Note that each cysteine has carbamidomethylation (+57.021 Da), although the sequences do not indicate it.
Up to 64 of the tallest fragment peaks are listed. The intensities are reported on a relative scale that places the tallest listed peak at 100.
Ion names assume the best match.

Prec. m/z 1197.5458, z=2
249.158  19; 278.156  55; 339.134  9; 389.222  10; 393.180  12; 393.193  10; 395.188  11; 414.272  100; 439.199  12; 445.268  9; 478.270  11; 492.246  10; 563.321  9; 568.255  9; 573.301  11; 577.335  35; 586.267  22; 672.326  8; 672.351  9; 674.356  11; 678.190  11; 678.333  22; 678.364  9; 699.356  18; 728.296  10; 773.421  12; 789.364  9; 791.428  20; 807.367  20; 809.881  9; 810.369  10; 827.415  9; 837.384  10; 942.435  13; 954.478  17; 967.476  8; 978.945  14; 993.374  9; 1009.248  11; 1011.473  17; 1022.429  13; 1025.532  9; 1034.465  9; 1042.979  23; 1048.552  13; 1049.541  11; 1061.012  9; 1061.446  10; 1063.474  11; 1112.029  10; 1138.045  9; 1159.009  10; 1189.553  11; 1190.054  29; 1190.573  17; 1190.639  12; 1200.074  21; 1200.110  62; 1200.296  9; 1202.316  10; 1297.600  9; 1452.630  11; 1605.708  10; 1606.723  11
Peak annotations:
ion	m/z
y2	278.156
y3	393.180
y4	492.246
y5	678.333
y6	807.367
y8	1048.552
y11	1452.630
b3	439.199
b4	586.267
b5	699.356
b6	827.415
b7	942.435
y6-H2O	789.364
b4-H2O	568.255
b6-NH3	810.369
Likeliest peptide: YFQFIQDCEDLKEWVDMK
Probability correct: 99%
Chemical formula: C109H156N24O33S2; Monoisotopic mass: 2393.0708 Da; Precursor mass error: +2.6 ppm; Matched intensity: 25%; Bonds covered: 11 of 17; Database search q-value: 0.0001; Observed mass: 2393.077 Da; Residues the ladder does not order: Y1-Q3, C8-D10, L11-K12, M17-K18

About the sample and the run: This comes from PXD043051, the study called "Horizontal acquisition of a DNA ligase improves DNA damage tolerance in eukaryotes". This one is from Adineta vaga. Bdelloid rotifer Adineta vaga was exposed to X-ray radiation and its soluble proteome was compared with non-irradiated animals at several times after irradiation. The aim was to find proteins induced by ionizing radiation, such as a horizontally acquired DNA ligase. The sample: material: whole animal soluble protein extract. The digestion used trypsin. The spectra were recorded on timsTOF Pro.